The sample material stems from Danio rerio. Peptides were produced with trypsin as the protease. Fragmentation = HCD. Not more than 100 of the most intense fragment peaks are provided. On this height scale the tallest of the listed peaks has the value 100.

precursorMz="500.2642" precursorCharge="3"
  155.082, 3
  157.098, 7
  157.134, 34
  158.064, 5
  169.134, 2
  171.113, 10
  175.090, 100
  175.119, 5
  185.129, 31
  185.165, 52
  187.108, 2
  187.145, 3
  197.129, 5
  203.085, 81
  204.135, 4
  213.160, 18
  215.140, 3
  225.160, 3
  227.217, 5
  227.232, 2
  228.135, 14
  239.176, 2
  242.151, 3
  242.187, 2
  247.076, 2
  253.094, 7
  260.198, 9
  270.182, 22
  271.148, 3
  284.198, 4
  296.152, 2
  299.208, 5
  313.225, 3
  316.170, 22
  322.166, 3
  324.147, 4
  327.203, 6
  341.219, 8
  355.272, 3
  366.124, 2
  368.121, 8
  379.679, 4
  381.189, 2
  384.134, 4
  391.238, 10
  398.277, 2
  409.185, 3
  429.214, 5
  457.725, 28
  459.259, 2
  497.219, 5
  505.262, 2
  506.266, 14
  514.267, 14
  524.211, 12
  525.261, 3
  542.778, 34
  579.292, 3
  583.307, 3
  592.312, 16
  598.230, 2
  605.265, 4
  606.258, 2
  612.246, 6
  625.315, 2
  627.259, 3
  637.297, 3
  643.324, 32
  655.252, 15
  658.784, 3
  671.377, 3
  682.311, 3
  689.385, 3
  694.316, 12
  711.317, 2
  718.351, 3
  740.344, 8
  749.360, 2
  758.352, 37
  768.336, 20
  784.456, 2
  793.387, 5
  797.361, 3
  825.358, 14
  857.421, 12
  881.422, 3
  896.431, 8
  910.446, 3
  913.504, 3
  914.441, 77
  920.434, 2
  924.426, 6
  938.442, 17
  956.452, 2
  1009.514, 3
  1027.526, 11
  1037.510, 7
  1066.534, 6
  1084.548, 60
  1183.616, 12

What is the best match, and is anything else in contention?
MALVGLGVDHDMLK, probability 0.99

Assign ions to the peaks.
m/z 157.098: internal VG
m/z 157.134: internal AL-CO
m/z 171.113: internal GL
m/z 175.090: a2
m/z 185.129: internal AL
m/z 185.165: internal LV-CO
m/z 203.085: b2
m/z 213.160: internal LV
m/z 228.135: internal GLG
m/z 242.187: y2-H2O
m/z 247.076: internal DM
m/z 253.094: internal DH
m/z 260.198: y2
m/z 270.182: internal LVG
m/z 284.198: internal ALV
m/z 316.170: b3
m/z 322.166: y5^2
m/z 327.203: internal VGLG
m/z 341.219: internal ALVG
m/z 368.121: internal DHD
m/z 379.679: y6^2
m/z 384.134: internal HDM
m/z 391.238: y3
m/z 409.185: internal GVDH
m/z 429.214: y7^2
m/z 457.725: y8^2
m/z 497.219: internal HDML
m/z 505.262: y9-H2O^2
m/z 506.266: y4
m/z 514.267: y9^2
m/z 542.778: y10^2
m/z 583.307: y11-H2O^2
m/z 592.312: y11^2
m/z 625.315: y5-H2O
m/z 643.324: y5
m/z 740.344: y6-H2O
m/z 758.352: y6
m/z 857.421: y7
m/z 896.431: y8-H2O
m/z 914.441: y8
m/z 1009.514: y9-H2O
m/z 1027.526: y9
m/z 1066.534: y10-H2O
m/z 1084.548: y10
m/z 1183.616: y11